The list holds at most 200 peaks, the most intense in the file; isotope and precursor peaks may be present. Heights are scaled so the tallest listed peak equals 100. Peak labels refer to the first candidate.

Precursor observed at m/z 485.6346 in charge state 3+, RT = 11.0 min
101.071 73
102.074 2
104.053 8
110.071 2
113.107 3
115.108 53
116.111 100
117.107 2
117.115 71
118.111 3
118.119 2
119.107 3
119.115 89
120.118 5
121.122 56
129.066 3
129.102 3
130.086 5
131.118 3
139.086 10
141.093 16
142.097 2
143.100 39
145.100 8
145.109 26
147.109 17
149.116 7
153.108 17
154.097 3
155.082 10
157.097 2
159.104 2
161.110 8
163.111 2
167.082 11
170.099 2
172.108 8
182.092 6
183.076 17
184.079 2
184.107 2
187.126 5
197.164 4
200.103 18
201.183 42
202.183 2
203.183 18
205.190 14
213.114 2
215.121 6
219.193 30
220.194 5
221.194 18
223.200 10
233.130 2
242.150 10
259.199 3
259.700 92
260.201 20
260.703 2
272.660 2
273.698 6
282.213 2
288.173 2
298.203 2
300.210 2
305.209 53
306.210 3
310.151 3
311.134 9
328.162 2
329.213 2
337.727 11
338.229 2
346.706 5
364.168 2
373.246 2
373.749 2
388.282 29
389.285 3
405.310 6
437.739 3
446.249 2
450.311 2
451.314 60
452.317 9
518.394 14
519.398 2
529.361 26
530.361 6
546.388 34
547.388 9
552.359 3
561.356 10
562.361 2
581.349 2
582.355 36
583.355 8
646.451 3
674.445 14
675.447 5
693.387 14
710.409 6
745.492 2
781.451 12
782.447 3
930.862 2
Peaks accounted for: y1 = 451.314, y2 = 582.355, y3 = 710.409, y4 = 781.451, b2 = 546.388, b2(2+) = 273.698, b3 = 674.445, b3(2+) = 337.727, b4(2+) = 373.246, y3-NH3 = 693.387, b2-NH3 = 529.361, b3-NH3(2+) = 329.213, a1 = 405.310, a2 = 518.394, a3 = 646.451, int QAQ = 328.162, Imm-Q = 101.071, Imm-M = 104.053, cleaved tag = 305.209, reporter ion = 113.107, reporter ion = 115.108, reporter ion = 116.111, reporter ion = 117.107, reporter ion = 117.115, reporter ion = 118.111, reporter ion = 118.119, reporter ion = 119.107, reporter ion = 119.115, reporter ion = 120.118, reporter ion = 121.122, Imm-Q iso1 = 102.074, cleaved tag iso1 = 306.210, b3(2+) iso1 = 338.229, b4(2+) iso1 = 373.749, y1 iso1 = 452.317, a2 iso1 = 519.398, b2-NH3 iso1 = 530.361, b2 iso1 = 547.388, y2 iso1 = 583.355, b3 iso1 = 675.447
Proposed peptide: K[iTRAQ8plex]LQAQMK[iTRAQ8plex]
Certainty: 65%
Precursor neutral mass: 1453.882 Da

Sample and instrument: Enzymatic digestion was performed using trypsin. Source instrument: Q Exactive.